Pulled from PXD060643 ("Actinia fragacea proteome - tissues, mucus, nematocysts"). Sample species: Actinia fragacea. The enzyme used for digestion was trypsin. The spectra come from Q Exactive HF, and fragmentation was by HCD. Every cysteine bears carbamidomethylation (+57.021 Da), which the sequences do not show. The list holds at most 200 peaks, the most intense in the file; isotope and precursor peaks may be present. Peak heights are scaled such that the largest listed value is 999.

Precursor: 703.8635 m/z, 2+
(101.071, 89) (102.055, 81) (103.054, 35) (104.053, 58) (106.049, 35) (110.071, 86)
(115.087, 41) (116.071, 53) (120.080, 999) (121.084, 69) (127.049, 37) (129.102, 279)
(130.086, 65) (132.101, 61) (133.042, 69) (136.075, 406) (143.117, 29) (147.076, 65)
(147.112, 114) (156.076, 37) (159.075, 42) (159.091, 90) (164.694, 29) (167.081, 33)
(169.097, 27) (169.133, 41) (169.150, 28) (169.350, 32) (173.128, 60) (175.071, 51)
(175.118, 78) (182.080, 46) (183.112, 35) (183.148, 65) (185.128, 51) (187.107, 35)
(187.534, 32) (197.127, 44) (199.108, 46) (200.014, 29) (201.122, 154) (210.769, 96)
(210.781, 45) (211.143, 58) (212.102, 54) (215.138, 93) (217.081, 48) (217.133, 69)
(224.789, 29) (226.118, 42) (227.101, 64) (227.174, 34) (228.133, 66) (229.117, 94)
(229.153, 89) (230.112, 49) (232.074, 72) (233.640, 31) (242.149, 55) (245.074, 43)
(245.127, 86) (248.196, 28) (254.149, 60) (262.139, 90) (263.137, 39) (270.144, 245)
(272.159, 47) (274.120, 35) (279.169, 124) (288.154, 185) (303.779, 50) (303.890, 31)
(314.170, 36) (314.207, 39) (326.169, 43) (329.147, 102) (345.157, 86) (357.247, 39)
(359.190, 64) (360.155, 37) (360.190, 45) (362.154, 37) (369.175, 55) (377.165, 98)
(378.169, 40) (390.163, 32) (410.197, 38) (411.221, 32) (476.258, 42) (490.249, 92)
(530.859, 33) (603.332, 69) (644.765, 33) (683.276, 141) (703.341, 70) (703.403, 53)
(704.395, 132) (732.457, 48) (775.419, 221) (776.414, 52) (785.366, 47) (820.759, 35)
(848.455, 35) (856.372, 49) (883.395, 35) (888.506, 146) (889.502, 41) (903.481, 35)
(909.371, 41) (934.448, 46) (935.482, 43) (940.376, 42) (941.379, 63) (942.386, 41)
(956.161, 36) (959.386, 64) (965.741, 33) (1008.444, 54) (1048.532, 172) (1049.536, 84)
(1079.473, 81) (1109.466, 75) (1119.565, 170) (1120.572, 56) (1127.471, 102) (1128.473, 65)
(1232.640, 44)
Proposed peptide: SSLACLATLIDDK
Estimated probability: 99%
Alternatives: none
Intensity explained: 28%; Observed mass: 1405.712 Da
Fragment matches: 129.102 = y1-H2O, 130.086 = y1-NH3, 133.042 = immonium C(cam), 147.076 = a2, 147.112 = y1, 175.071 = b2, 254.149 = int. SLA-H2O, 262.139 = y2, 270.144 = b3-H2O, 272.159 = int. SLA, 288.154 = b3, 345.157 = int. LAC, 359.190 = b4, 377.165 = y3, 378.169 = y3+i, 490.249 = y4, 603.332 = y5, 775.419 = y7, 888.506 = y8, 889.502 = y8+i, 1048.532 = y9, 1049.536 = y9+i, 1119.565 = y10, 1120.572 = y10+i, 1232.640 = y11